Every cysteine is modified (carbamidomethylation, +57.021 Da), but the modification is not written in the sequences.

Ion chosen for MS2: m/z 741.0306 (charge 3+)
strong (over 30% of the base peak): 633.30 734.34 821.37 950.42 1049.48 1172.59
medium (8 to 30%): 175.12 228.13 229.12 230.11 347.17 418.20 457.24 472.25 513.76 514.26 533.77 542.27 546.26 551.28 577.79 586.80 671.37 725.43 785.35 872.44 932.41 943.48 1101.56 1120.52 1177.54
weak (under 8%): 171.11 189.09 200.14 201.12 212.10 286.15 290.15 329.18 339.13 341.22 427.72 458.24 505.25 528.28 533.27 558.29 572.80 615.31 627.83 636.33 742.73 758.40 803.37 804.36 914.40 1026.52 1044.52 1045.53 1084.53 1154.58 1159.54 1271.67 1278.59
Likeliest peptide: KAEGATLSNATGAVESTSQAGDR
Estimated confidence: high
PTMs: none
Molecular formula: C88H149N29O38
Calculated mass: 2220.0618 Da
Backbone bonds with an ion: 20 of 22
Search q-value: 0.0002
From protein: Protein kinase C and casein kinase substrate in neurons protein 1 (Pacsin1, Q61644)
Position in protein: 319-341
Species: Mus musculus
Measured neutral mass: 2220.070 Da
Interpreted peaks: y9 (950.42) | y8 (821.37) | y6 (633.30) | y7 (734.34) | y10 (1049.48) | b13 (1172.59) | b12-H2O++ (542.27) | y1 (175.12) | y4 (418.20) | y12 (1177.54) | y3 (347.17) | b10++ (472.25) | b12++ (551.28) | y5 (546.26) | b10 (943.48) | b9 (872.44) | y9-H2O (932.41) | b7 (671.37) | b13-H2O++ (577.79) | b11-H2O++ isotope (514.26) | int VE (229.12) | b11-H2O++ (513.76) | b13++ (586.80) | b12 (1101.56) | int GAV (228.13) | int GAT (230.11) | y11 (1120.52) | b5 (457.24) | b6 (558.29) | b14 (1271.67) | b9-H2O++ (427.72) | y13 (1278.59) | b13-H2O (1154.58) | b8 (758.40) | b3 (329.18) | int LS (201.12) | b14++ (636.33) | int GAT-H2O (212.10) | b11-H2O (1026.52) | y12-H2O (1159.54) | y2 (290.15) | y8-H2O (803.37) | b12-NH3 (1084.53) | b2 (200.14) | int ST (189.09) | int AV (171.11)

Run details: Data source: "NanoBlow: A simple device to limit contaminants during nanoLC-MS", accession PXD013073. The analysed material came from Mus musculus. Digestion of the proteins employed trypsin. Measured on Q Exactive (HCD).